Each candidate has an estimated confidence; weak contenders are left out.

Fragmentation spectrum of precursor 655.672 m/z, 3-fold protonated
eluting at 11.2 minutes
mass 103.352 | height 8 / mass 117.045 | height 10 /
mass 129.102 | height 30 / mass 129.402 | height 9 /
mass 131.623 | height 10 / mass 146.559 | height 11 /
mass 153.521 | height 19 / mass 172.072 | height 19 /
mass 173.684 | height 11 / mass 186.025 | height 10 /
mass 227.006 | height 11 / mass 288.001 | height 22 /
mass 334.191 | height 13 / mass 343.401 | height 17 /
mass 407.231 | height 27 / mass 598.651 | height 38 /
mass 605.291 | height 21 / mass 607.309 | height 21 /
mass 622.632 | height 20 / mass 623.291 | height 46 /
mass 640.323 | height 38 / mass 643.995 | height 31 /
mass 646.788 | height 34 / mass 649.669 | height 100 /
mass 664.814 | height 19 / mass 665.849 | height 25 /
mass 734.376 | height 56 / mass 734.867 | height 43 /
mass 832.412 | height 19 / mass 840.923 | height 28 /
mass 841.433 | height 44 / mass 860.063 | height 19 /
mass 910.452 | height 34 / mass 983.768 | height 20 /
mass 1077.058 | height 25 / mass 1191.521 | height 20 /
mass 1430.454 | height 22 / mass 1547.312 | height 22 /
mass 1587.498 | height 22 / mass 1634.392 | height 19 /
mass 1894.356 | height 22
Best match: GNLNVHQRTHSGEKPYK
Estimated probability: 90%
Next best: none
Modified residues: none | Formula: C84H133N29O26 | Theoretical neutral mass: 1963.9977 Da | Explained intensity: 37% | Cleavages seen: 5 of 16 | Order not fixed by the main ion series: G1-N2, N4-V5, Q7-K14, P15-K17
Fragment assignments:
407.231 → y3
665.849 → y11++
734.376 → y12++
840.923 → y14++
598.651 → y15+++
172.072 → b2
129.102 → y1-H2O
832.412 → y14-NH3++
649.669 → precursor-H2O+++
841.433 → y14++ iso1

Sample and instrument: Sample conditions: run type: standard. Fragmentation was done with HCD. Origin: chemical peptide synthesis.